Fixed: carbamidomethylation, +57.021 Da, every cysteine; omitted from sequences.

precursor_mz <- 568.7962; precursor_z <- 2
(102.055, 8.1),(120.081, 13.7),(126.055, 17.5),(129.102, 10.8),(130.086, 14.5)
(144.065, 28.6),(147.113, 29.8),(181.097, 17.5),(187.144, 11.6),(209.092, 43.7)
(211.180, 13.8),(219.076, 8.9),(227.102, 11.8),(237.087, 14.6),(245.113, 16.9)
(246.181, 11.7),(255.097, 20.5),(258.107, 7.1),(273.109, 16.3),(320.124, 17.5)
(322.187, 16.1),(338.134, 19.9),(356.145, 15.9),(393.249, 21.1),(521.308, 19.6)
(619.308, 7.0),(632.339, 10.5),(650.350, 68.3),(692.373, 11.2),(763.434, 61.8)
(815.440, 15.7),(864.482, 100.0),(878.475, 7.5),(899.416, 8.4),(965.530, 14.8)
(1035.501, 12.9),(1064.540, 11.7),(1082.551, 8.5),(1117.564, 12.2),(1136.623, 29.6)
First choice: [+42.0106]-ETTLEQFVK, good
Chemical formula: C51H81N11O18 | Theoretical neutral mass: 1135.5761 Da | Mass error: +1.5 ppm | Share of listed intensity explained: 61% | Cleavages seen: 8 of 8 | Precursor neutral mass: 1135.578 Da | Order not shown by the fragments: none
Ion assignments:
y7	864.482
y5	650.350
y6	763.434
y1	147.113
a1	144.065
y3	393.249
b2-H2O	255.097
y4	521.308
a2	245.113
b2	273.109
b3-H2O	356.145
y8	965.530
y1-NH3	130.086
Imm-F	120.081
y2	246.181
y1-H2O	129.102
y5-H2O	632.339
Imm-E	102.055
internal EQ	258.107

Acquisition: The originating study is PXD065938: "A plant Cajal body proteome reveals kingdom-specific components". The sample originates from Nicotiana benthamiana. Formaldehyde-fixed leaves; FANS then FAPS of CoilinA-GFP particles, ultracentrifugation; or TurboID biotin labelling with streptavidin enrichment. SDS-PAGE in-gel digestion, C18 StageTips; nanoLC-MS/MS on Exploris 480 (top20 HCD) or Q Exactive HF (top7). Recorded for this sample: material: leaf nuclear fractions and isolated Cajal bodies; extract: fluorescence-activated sorted nuclei and particles, crosslink reversed; method: label-free, Orbitrap Exploris 480, top20 HCD; pooled peak list. Protein digestion was performed with trypsin. The peak lists were processed by MaxQuant, which moves fragments of known charge to their 1+ m/z.